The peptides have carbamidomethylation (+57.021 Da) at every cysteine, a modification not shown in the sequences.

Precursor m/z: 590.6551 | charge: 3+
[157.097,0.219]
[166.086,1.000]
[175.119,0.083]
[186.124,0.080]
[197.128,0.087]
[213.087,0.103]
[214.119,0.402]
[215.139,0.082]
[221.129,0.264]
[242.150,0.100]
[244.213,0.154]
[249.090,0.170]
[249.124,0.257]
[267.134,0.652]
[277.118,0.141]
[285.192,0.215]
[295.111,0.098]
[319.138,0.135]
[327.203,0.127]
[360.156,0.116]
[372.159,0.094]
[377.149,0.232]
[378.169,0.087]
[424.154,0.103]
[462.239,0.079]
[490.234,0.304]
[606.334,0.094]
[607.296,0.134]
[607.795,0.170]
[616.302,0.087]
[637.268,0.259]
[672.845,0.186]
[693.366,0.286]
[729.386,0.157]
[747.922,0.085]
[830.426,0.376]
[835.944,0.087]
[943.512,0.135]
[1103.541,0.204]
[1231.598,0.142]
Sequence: VGGVLLQCIHSGFGLGR
How sure: 0.99
Other contenders: none
Theoretical neutral mass: 1768.9407 Da | Precursor mass error: +1.6 ppm | Explained intensity: 38% | Cleavages seen: 12 of 16 | Taxon: Entamoeba histolytica | Measured neutral mass: 1768.943 Da | Residues whose order the peaks leave open: G12-G16
Ions assigned:
| m/z | ion |
|---|---|
| 175.12 | y1 |
| 606.33 | y6 |
| 693.37 | y7 |
| 830.43 | y8 |
| 943.51 | y9 |
| 1103.54 | y10 |
| 1231.60 | y11 |
| 616.30 | y11^2+ |
| 672.85 | y12^2+ |
| 729.39 | y13^2+ |
| 835.94 | y16^2+ |
| 157.10 | b2 |
| 214.12 | b3 |
| 607.30 | y11-H2O^2+ |
| 607.80 | y11-NH3^2+ |
| 186.12 | a3 |
| 327.20 | int GGVL |

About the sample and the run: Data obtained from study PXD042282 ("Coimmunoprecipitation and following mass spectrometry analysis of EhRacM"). Origin (species): Entamoeba histolytica HM-1:IMSS. Sample details: strain: HM-1:IMSS; material: trophozoites; genotype: HA-EhRacM overexpression; treatment: DSP crosslinking; medium: BIS medium; extract: anti-HA co-immunoprecipitation eluate. Protease for the digest: trypsin. Mass spectrometer used: Orbitrap Fusion Lumos.